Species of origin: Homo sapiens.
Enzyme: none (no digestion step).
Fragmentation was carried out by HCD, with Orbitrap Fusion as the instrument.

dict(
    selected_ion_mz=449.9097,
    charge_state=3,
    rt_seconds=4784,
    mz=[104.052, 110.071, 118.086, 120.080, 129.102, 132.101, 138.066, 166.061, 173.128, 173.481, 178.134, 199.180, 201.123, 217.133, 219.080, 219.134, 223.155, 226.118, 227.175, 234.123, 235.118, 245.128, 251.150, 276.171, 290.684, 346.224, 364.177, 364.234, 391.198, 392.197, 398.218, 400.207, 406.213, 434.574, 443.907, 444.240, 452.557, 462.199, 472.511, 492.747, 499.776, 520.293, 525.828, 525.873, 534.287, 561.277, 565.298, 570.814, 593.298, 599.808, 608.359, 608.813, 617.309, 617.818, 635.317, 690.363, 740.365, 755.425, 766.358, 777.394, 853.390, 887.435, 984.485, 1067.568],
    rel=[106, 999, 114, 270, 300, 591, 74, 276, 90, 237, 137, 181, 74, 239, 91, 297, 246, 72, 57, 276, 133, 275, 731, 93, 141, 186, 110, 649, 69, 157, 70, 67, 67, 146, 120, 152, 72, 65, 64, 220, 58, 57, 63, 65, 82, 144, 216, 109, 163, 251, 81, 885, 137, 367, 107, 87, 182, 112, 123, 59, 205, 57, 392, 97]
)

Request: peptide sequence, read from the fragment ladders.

With a charge of 3+, the precursor at m/z 449.9097 amounts to 1346.707 Da as a neutral molecule.

Reading the y ions from the C-terminus, with water plus a proton (19.018) as the start:
y1 132.101: +113.083 = L/I
y2 219.134: +87.033 = S
y ion 593.298: +374.164 = an open gap
y ion 740.365: +147.067 = F
y ion 887.435: +147.070 = F
y ion 984.485: +97.050 = P
Last y -> MH+ (whole peptide): 363.23 = an open gap

The b series is read from the N-terminus and starts from a proton (1.007):
b2 227.175: +226.168 = maybe L/I + L/I
b3 364.234: +137.059 = H
b5 608.359: +244.125 = possibly F + P, or L/I + M
b6 755.425: +147.066 = F

Reading, N- to C-terminus: <226.168>HPFF<374.164>SL (unresolved stretches are given as masses). L is written for L/I.

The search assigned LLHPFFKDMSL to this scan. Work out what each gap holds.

Gap 226.168 -> LL (226.168)
Gap 374.164 -> KDM (374.162)
The peptide's calculated mass is 1346.706 Da.

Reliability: firm, 99%
Fragment annotation: 104.052 = Imm-M, 110.071 = Imm-H, 120.080 = Imm-F, 132.101 = y1, 199.180 = a2, 201.123 = y2-H2O, 217.133 = PF-CO internal, 219.080 = MS internal, 219.134 = y2, 223.155 = LH-CO internal, 227.175 = b2, 235.118 = HP internal, 245.128 = PF internal, 251.150 = LH internal, 276.171 = FK internal, 346.224 = b3-H2O, 364.234 = b3, 391.198 = FKD internal, 392.197 = PFF internal, 443.907 = precursor-H2O+++, 444.240 = precursor-H2O+++ isotope, 462.199 = KDMS internal, 492.747 = y8++, 499.776 = b8++, 520.293 = PFFK internal, 561.277 = y9++, 565.298 = b9++, 593.298 = y5, 599.808 = b10-H2O++, 608.359 = b5, 608.813 = b10++, 617.818 = y10++, 635.317 = PFFKD internal, 740.365 = y6, 755.425 = b6, 766.358 = PFFKDM internal, 887.435 = y7, 984.485 = y8